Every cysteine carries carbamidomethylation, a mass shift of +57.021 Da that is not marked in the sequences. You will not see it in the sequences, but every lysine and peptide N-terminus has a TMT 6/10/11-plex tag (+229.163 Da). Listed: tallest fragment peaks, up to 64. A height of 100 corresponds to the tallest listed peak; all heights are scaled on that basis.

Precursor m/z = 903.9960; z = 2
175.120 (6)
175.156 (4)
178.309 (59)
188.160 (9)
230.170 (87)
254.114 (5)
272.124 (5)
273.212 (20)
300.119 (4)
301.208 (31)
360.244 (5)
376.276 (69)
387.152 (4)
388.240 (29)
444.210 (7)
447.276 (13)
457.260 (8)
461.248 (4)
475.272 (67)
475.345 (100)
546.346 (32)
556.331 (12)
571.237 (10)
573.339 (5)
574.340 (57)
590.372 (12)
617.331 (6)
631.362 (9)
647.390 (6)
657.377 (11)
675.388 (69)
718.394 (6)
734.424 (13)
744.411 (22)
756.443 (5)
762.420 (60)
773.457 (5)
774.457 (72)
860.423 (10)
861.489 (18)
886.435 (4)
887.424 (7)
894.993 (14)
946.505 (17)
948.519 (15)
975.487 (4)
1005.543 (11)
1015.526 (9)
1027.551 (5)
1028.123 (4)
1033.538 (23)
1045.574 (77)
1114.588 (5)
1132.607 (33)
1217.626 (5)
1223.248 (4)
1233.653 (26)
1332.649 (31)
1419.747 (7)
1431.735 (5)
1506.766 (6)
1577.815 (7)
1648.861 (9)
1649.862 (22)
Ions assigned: cleaved tag = 230.17; int SPS-18 = 254.11; int SPS = 272.12; a1 = 273.21; int PSD = 300.12; b1 = 301.21; a2 = 360.24; y1 = 376.28; int SPSD = 387.15; b2 = 388.24; a3 = 447.28; b3-18 = 457.26; b3 = 475.27; y2 = 475.35; a4 = 546.35; b4-18 = 556.33; int PSSPSD = 571.24; b4 = 574.34; y3 = 590.37; y10^2+ = 617.33; a5 = 647.39; b5-18 = 657.38; b5 = 675.39; a6 = 734.42; b6-18 = 744.41; y5-18 = 756.44; b6 = 762.42; y5 = 774.46; y6 = 861.49; prec-18^2+ = 894.99; b8 = 946.51; y7 = 948.52; a9 = 1005.54; b9-18 = 1015.53; b9 = 1033.54; y8 = 1045.57; y9-18 = 1114.59; y9 = 1132.61; b11 = 1217.63; y10 = 1233.65; b12 = 1332.65; y12 = 1419.75
Ranking:
1) ASSVTSPSSPSDVK - very strong
PTMs: only the fixed ones
Backbone bonds with an ion: 12 of 13
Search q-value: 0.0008
Specificity: one end was not made by the enzyme

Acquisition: Biological source: Arabidopsis thaliana. Recorded for this sample: strain: Col-4; material: seedlings; genotype: wild type; medium: half-strength Murashige and Skoog, 1% sucrose, agar; fraction: 5. Digestion: trypsin. Instrument and fragmentation method: Orbitrap Fusion Lumos, HCD.